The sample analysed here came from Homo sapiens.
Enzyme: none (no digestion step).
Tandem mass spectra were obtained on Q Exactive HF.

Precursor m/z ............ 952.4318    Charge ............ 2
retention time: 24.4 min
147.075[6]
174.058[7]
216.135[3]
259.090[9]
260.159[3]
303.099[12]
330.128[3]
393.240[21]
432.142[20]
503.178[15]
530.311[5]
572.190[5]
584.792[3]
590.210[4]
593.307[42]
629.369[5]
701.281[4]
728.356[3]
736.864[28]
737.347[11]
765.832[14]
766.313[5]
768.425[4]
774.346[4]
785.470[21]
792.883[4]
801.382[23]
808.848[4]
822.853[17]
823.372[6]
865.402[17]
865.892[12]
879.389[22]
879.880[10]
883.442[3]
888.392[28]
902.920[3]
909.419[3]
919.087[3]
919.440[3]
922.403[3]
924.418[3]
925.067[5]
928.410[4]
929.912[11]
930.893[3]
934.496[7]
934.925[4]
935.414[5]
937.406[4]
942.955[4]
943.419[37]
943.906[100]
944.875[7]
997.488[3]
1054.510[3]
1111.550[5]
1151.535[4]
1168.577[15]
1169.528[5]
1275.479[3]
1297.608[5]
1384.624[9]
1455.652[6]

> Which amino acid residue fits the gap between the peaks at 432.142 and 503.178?
The gap equals 71.036 and corresponds to alanine (A), which has a residue mass of 71.037.

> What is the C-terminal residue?
Glutamine, written Q.

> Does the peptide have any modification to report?
Yes; acetylation on the N-terminus.

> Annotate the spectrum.
* 147.075 = y1
* 174.058 = b1
* 259.090 = EE internal
* 260.159 = y2
* 303.099 = b2
* 330.128 = EEA internal
* 432.142 = b3
* 503.178 = b4
* 584.792 = y11-NH3^2+
* 590.210 = b5
* 593.307 = y11^2+
* 629.369 = y5
* 728.356 = y14-NH3^2+
* 736.864 = y14^2+
* 765.832 = b14^2+
* 785.470 = y6
* 801.382 = y15^2+
* 822.853 = b15^2+
* 865.892 = y16^2+
* 879.389 = b16^2+
* 943.419 = parent-H2O^2+
* 943.906 = parent-NH3^2+
* 1111.550 = y10-NH3
* 1168.577 = y11-NH3
* 1275.479 = b12
* 1297.608 = y12-NH3

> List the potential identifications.
(ac)-MEEASEGGGNDRVRNLQ, 99%

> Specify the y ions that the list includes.
y1, y2, y5, y6, y11, y14, y15 and y16.

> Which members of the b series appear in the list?
b1, b2, b3, b4, b5, b12, b14, b15 and b16.

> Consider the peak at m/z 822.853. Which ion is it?
m/z: 822.853 | Ion: b15^2+ | Description: the first 15 residues (MEEASEGGGNDRVRN), charge 2+